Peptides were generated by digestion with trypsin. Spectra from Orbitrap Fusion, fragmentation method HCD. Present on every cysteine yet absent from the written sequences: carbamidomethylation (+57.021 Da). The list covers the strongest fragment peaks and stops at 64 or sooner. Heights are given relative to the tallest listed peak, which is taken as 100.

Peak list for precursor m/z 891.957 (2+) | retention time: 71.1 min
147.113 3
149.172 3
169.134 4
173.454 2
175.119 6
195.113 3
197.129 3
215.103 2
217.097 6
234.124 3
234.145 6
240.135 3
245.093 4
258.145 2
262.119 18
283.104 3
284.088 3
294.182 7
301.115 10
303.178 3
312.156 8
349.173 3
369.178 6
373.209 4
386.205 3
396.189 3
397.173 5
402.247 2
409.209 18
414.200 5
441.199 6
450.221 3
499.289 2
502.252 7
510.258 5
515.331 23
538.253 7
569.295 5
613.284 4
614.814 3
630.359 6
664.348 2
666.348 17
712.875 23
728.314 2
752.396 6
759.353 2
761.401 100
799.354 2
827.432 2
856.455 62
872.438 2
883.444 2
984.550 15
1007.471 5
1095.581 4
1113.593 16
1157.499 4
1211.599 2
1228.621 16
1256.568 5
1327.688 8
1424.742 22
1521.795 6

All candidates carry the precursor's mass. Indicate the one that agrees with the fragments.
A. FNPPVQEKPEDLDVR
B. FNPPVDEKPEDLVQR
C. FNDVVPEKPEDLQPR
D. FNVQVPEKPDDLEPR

Which one? B, FNPPVDEKPEDLVQR.

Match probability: 0.99
Fragment assignments: {"169.134": "PV-CO internal", "175.119": "y(1)", "195.113": "PP internal", "197.129": "PV internal", "215.103": "VD internal", "234.124": "a(2)", "240.135": "EK-H2O internal", "245.093": "b(2)-NH3", "258.145": "EK internal", "262.119": "b(2)", "294.182": "PPV internal", "303.178": "y(2)", "312.156": "PVD internal", "402.247": "y(3)", "409.209": "PPVD internal", "441.199": "PVDE internal", "515.331": "y(4)", "538.253": "PPVDE internal", "569.295": "PVDEK internal", "614.814": "y(10)++", "630.359": "y(5)", "664.348": "y(11)++", "666.348": "PPVDEK internal", "712.875": "y(12)++", "752.396": "y(13)-H2O++", "761.401": "y(13)++", "856.455": "y(7)", "883.444": "parent-NH3++", "984.550": "y(8)", "1095.581": "y(9)-H2O", "1113.593": "y(9)", "1211.599": "y(10)-NH3", "1228.621": "y(10)", "1327.688": "y(11)", "1424.742": "y(12)", "1521.795": "y(13)"}